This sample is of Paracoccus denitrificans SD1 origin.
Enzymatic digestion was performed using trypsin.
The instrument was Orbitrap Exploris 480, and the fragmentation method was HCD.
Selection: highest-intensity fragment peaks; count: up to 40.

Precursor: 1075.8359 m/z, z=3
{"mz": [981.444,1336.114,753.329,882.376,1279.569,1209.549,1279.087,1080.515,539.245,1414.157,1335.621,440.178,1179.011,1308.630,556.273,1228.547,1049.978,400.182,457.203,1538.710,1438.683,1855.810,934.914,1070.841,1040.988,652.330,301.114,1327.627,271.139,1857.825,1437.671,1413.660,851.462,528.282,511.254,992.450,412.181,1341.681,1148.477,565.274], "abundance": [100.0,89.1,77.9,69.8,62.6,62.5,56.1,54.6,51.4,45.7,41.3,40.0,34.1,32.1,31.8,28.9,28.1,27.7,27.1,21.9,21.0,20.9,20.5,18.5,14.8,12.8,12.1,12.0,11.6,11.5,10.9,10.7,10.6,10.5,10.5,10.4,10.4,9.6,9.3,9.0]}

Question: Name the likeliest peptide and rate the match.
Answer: VGNEGVITVEEN[+0.9840]KGMETEVEVVEGMQFDR
Chance of being right: 98%

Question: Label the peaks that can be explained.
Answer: 271.139 -> b_3; 301.114 -> int. GNE; 400.182 -> b_4; 440.178 -> b_5-NH3; 457.203 -> b_5; 539.245 -> b_6-NH3; 556.273 -> b_6; 565.274 -> y_4; 652.330 -> b_7-NH3; 753.329 -> y_6; 851.462 -> b_9-H2O; 882.376 -> y_7; 981.444 -> y_8; 992.450 -> y_17^2+; 1040.988 -> y_18-H2O^2+; 1049.978 -> y_18^2+; 1080.515 -> y_9; 1179.011 -> y_20^2+; 1209.549 -> y_10; 1228.547 -> y_21^2+; 1279.087 -> y_22^2+; 1308.630 -> y_11; 1335.621 -> y_23^2+; 1336.114 -> y_23^2+ isotope; 1413.660 -> y_25^2+; 1437.671 -> y_12; 1538.710 -> y_13; 1855.810 -> y_16

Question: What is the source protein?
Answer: Chaperonin GroEL (groEL1, A1B877), residues 169 to 197.

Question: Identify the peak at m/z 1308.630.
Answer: For m/z 1308.630, the assignment is y_11: the last 11 residues (VEVVEGMQFDR), charge 1+.

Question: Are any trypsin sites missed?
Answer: 1 (after K13).